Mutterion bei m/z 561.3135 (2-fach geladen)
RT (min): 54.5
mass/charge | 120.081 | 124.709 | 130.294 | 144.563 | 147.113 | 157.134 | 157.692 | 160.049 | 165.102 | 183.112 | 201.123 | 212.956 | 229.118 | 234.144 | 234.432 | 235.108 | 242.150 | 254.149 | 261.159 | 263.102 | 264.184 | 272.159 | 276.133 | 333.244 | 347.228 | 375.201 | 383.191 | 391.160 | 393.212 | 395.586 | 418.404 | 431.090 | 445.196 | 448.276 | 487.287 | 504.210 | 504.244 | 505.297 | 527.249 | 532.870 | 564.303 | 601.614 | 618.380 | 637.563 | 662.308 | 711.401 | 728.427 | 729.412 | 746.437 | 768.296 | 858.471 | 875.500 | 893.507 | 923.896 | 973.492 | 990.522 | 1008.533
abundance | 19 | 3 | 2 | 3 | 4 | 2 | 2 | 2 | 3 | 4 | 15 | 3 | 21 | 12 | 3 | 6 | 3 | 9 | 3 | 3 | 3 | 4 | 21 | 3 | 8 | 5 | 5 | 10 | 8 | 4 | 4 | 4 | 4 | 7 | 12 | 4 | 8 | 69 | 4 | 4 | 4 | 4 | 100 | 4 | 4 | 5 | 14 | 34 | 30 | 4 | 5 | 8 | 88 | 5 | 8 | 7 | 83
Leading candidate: IDFQIGTLSK - 99%
Chemical formula: C51H84N12O16
Monoisotopic mass: 1120.6128 Da
Mass error: -0.3 ppm
Matched intensity: 83%
Bond coverage: 9 of 9
Protein match: Putative pyridoxal phosphate-dependent acyltransferase (SAV0550, P60121)
Neutral mass: 1120.612 Da
Marked peaks:
147.11  y1
234.14  y2
347.23  y3
448.28  y4
505.30  y5
618.38  y6
746.44  y7
893.51  y8
1008.53  y9
229.12  b2
504.24  b4
487.29  y5-H2O
728.43  y7-H2O
729.41  y7-NH3
875.50  y8-H2O
990.52  y9-H2O
201.12  a2
235.11  internal DF-CO
242.15  internal QI
254.15  internal IGT-H2O
263.10  internal DF
272.16  internal IGT
276.13  internal FQ
391.16  internal DFQ
120.08  Imm-F

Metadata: The biological source of the sample is Staphylococcus aureus. Recorded for this sample: extract: insoluble protein fraction, trypsin digest. The protein sample was treated with trypsin for digestion. The instrument was Q Exactive.